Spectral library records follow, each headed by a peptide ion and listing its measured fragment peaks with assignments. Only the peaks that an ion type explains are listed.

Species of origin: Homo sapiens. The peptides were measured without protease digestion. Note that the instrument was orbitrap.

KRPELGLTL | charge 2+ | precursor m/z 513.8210
74.061 27 imm(T)
84.081 8 imm(K-NH3)
86.097 100 imm(L/I)
102.056 6 imm(E)
132.102 29 y1
143.119 8 int LG-CO
171.113 5 int LG
215.139 16 y2-H2O
227.104 7 int PE
233.150 65 y2
268.179 9 b2-NH3
285.204 12 b2
389.234 5 b7-NH3++
397.748 13 b7++
439.267 9 b8-H2O++
439.758 6 b8-NH3++
448.272 14 b8++
504.815 18 precursor-H2O++
511.297 9 b4
596.390 7 a5
624.387 13 b5
664.380 7 b6-NH3
681.407 40 b6
766.499 58 a7
794.494 60 b7
877.524 6 b8-H2O
Assignment confidence: almost certain, 99%

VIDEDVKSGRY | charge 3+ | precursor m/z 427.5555
136.076 12 imm(Y)
185.165 85 a2
201.124 10 int ID-CO
213.161 9 b2
217.083 28 int DE-CO
229.119 16 int ID
245.078 41 int DE
297.156 6 y5-NH3++
305.671 12 y5++
355.204 32 y6++
360.105 70 int DED
412.718 23 y7++
459.174 5 int DEDV
468.233 17 y8-H2O++
473.190 11 int IDED
477.239 33 y8++
482.237 100 y4
526.244 6 y9-NH3++
534.753 92 y9++
591.294 35 y10++
610.333 90 y5
709.404 38 y6
824.428 41 y7
953.471 12 y8
1068.497 14 y9
Assignment confidence: almost certain, 99%

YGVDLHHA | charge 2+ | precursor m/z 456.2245
72.081 23 imm(V)
86.097 15 imm(L/I)
110.072 19 imm(H)
136.076 100 imm(Y)
193.098 8 a2
209.105 3 y2-H2O
221.093 18 b2
227.114 24 y2
251.150 2 int LH
275.125 5 int HH
346.180 3 y6++
364.174 12 y3
366.178 9 int DLH
374.692 3 y7++
388.210 2 int LHH
447.710 3 precursor-NH3++
465.250 3 int VDLH
477.258 9 y4
503.238 3 int DLHH
592.285 14 y5
691.348 2 y6
748.374 5 y7
Assignment confidence: almost certain, 99%

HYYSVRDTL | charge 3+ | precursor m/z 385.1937
86.097 77 imm(L/I)
110.072 100 imm(H)
132.102 19 y1
136.076 25 imm(Y)
273.135 50 a2
301.130 54 b2
436.199 11 a3
446.184 22 b3-H2O
464.193 9 b3
504.278 20 y4
533.216 10 b4-H2O
551.225 7 b4
603.351 6 y5
806.398 7 b6
994.476 23 a8
1004.459 7 b8-H2O
1022.468 11 b8
Assignment confidence: almost certain, 99%